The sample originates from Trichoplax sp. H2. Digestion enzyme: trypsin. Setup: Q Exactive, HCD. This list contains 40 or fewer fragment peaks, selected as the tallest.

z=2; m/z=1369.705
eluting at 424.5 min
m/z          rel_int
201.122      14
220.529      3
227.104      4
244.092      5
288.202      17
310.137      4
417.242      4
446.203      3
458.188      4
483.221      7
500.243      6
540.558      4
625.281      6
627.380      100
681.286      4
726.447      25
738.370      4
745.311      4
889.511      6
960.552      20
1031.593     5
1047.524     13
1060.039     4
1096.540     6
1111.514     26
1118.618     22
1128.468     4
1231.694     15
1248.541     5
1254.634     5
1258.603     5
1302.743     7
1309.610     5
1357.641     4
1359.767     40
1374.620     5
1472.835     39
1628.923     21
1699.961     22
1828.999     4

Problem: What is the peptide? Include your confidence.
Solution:
* ETPFSNSFEAGVLGALSAAYVPLELR (prob. 0.99)

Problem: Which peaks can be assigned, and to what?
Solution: 201.122 = internal-LS | 288.202 = y2 | 310.137 = b3-H2O | 417.242 = y3 | 446.203 = internal-PFSN | 627.380 = y5 | 726.447 = y6 | 745.311 = b7-H2O | 889.511 = y7 | 960.552 = y8 | 1031.593 = y9 | 1118.618 = y10 | 1231.694 = y11 | 1248.541 = b12-H2O | 1254.634 = y24^2 | 1302.743 = y12 | 1359.767 = y13 | 1472.835 = y14 | 1628.923 = y16 | 1699.961 = y17 | 1828.999 = y18

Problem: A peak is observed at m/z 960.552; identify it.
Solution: That peak, m/z 960.552, is y8: the last 8 residues (AYVPLELR), charge 1+.